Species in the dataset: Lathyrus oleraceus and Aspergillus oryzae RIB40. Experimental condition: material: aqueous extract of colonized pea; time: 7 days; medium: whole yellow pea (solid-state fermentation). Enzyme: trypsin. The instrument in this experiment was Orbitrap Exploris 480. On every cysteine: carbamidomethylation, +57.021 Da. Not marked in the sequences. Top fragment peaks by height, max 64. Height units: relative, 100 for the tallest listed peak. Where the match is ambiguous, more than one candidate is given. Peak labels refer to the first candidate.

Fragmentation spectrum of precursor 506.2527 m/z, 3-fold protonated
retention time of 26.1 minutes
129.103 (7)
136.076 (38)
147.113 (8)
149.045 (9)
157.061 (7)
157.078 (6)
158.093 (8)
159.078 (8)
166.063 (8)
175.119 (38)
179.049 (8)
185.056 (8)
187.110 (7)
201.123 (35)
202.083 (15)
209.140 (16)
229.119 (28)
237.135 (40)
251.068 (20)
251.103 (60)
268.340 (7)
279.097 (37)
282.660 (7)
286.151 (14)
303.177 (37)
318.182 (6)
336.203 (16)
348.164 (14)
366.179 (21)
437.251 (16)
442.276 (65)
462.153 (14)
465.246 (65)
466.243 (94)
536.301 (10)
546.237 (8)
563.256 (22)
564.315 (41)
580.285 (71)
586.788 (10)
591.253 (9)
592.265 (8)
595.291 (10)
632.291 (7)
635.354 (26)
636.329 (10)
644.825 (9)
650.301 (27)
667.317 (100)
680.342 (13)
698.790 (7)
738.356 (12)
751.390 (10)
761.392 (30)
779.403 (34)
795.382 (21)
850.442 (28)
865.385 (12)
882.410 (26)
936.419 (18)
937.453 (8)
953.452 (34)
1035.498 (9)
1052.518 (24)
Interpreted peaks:
ion	m/z
y1	175.119
y2	303.177
y3	466.243
y4	580.285
y5	667.317
y6	738.356
y7	795.382
y8	882.410
y9	953.452
y10	1052.518
y11²⁺	595.291
y12²⁺	644.825
b2	229.119
b4	465.246
b5	564.315
b5²⁺	282.660
b6	635.354
b6²⁺	318.182
b8	779.403
b9	850.442
y1-NH3	158.093
y2-NH3	286.151
y4-NH3	563.256
y8-NH3	865.385
y9-NH3	936.419
y10-NH3	1035.498
b8-H2O	761.392
a2	201.123
a4	437.251
AS internal	159.078
SN internal	202.083
VH-CO internal	209.140
VH internal	237.135
VHV internal	336.203
EVH internal	366.179
Y immonium	136.076
Candidate: VEVHVASGASNYQR, confident
Modifications: none
Molecular formula: C64H101N21O22
Calculated monoisotopic mass: 1515.7430 Da
Mass error: -4.4 ppm
Backbone bonds with an ion: 12 of 13
Source protein: DNA, SC003 (AO090003000935, Q2UK66)
Position in protein: 187-200
Residues the ladder does not order: V1-E2